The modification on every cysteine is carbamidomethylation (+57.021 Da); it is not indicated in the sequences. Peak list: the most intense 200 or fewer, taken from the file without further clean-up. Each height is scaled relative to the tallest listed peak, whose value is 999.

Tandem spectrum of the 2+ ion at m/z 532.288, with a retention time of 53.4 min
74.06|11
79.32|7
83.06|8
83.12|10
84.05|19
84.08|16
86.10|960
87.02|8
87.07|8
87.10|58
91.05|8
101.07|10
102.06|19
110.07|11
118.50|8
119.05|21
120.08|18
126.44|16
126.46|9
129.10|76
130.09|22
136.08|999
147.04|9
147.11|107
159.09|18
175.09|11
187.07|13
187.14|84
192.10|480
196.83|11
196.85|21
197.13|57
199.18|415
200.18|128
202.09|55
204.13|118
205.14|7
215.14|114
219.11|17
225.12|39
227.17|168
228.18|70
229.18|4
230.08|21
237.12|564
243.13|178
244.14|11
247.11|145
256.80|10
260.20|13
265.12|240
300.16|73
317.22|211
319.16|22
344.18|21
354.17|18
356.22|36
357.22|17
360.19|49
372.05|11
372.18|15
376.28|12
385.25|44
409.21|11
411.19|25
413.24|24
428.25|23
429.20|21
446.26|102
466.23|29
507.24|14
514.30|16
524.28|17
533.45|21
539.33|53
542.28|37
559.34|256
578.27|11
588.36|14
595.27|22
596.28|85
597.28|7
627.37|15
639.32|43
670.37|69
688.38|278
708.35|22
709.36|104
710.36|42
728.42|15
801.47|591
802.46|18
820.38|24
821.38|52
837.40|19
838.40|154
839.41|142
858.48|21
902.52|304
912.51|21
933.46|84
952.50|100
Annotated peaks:
84.05,Imm-E-18
84.08,Imm-K-17
86.10,Imm-L/I
87.10,Imm-L/I iso1
102.06,Imm-E
120.08,Imm-F
129.10,y1-18
130.09,y1-17
147.11,y1
199.18,a2
200.18,a2 iso1
204.13,y2
205.14,y2 iso1
227.17,b2
319.16,y3
354.17,internal-EIE-18
356.22,b3
357.22,b3 iso1
372.18,internal-EIE
466.23,y4
595.27,y5
708.35,y6
837.40,y7
933.46,y8-17
Top candidate: ILEIEFDGK, probability 0.99
Theoretical neutral mass: 1062.5597 Da; Matched intensity: 27%; Bond coverage: 7 of 8

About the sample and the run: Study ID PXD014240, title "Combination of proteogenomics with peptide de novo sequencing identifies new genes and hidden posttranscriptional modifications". The sample under study is from Sordaria macrospora. The sample: strain: R19027 (wild type); genotype: wild type; genome: PRJNA391581; material: mycelium; time: 7 days; medium: BMM liquid medium; method: trypsin digestion, pH 8. Protease: trypsin.